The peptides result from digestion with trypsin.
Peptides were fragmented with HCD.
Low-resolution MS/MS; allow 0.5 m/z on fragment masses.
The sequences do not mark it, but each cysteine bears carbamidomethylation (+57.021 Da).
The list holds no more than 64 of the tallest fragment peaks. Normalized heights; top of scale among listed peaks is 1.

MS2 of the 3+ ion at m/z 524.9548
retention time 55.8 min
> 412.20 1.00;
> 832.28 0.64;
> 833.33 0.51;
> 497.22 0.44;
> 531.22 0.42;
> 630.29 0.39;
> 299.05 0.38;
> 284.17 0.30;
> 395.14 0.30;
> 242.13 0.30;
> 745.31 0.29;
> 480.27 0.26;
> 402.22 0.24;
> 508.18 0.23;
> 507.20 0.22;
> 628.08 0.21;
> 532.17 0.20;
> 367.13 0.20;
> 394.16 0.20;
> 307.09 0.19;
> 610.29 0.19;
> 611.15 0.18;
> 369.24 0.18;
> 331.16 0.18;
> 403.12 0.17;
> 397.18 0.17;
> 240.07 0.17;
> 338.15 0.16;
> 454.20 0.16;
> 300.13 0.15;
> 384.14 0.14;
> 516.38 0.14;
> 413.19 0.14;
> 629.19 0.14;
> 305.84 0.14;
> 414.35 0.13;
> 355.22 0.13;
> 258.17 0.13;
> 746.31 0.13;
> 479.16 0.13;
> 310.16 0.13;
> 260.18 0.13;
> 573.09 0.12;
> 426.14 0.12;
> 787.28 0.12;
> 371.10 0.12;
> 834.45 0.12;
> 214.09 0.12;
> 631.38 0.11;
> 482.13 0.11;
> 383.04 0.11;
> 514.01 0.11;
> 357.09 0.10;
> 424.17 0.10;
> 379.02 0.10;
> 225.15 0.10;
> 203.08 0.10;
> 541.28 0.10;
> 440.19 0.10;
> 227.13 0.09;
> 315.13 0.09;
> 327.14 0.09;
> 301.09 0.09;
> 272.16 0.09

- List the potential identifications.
  IGIEQSLSDVEAALK, 0.99

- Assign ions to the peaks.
  832.28 → y8+
531.22 → y5+
630.29 → y6+
284.17 → b3+
395.14 → b4-H2O+
242.13 → y2-H2O+
745.31 → y7+
402.22 → y4+
532.17 → y5+ M+1
331.16 → y3+
384.14 → y4-H2O+
746.31 → y7+ M+1
260.18 → y2+
371.10 → b7++
631.38 → y6+ M+1
541.28 → b5+

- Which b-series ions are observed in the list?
  b3, b5 and b7.

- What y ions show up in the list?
  y2, y3, y4, y5, y6, y7 and y8.

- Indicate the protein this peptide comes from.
  UPF0180 protein YkuS (ykuS, O34783), residues 5 to 19.

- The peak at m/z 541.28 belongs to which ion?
  m/z 541.28 = b5+; the first 5 residues (IGIEQ), charge 1+.